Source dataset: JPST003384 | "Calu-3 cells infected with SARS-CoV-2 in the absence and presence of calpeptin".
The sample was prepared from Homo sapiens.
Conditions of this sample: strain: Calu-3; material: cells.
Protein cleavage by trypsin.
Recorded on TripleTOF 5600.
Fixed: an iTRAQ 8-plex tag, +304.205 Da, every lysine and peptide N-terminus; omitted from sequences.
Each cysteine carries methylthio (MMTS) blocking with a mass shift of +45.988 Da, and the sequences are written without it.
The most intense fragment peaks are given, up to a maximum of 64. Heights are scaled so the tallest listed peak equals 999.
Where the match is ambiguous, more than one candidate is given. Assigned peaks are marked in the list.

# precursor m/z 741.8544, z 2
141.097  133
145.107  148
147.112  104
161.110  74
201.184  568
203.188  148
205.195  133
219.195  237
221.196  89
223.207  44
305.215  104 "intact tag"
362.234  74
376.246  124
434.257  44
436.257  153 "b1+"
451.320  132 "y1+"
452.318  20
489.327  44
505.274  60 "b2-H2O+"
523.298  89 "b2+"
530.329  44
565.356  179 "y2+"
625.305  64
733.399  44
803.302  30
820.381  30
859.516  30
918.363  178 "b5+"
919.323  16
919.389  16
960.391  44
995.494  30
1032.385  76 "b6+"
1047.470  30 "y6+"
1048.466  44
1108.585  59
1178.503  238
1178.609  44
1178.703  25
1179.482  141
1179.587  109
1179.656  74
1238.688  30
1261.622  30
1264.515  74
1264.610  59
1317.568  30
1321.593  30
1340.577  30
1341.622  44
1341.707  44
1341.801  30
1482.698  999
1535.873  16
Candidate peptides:
1) MSCMDNK (0.85)
Formula: C45[13C]14H103N15[15N]2O18S4
Backbone bonds with an ion: 4 of 6
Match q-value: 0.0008
Protein's organism: Homo sapiens
Neutral mass: 1481.694 Da